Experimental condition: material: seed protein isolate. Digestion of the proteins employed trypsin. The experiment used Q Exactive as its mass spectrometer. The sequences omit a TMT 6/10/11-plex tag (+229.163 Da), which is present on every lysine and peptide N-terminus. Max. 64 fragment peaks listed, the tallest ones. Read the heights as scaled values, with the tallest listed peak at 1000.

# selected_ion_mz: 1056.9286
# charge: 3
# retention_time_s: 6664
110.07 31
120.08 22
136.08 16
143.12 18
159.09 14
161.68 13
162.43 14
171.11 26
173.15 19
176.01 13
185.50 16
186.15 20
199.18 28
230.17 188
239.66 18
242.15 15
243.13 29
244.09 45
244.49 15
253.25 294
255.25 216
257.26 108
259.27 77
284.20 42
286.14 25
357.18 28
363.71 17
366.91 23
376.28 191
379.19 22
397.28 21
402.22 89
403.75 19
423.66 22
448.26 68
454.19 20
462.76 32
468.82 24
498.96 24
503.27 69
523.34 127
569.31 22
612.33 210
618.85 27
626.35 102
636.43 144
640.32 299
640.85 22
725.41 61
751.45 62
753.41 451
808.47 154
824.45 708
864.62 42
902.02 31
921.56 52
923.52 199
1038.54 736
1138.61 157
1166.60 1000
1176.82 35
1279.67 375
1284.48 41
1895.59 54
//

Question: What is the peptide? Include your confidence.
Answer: GDTHLAVDQLILGILEDSQIGDLFK (confidence 0.99)

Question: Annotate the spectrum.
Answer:
  110.07 imm H
  120.08 imm F
  143.12 int(AV-CO)
  171.11 int(AV)
  230.17 intact tag
  242.15 int(QL)
  243.13 int(LE)
  244.09 int(DQ)
  284.20 int(LAV)
  286.14 int(AVD)
  357.18 int(DQL)
  376.28 y1
  397.28 int(LILG)
  402.22 b2
  503.27 b3
  523.34 y2
  612.33 a4
  626.35 y9(2+)
  636.43 y3
  640.32 b4
  725.41 a5
  751.45 y4
  753.41 b5
  808.47 y5
  824.45 b6
  921.56 y6
  923.52 b7
  1038.54 b8
  1138.61 a9
  1166.60 b9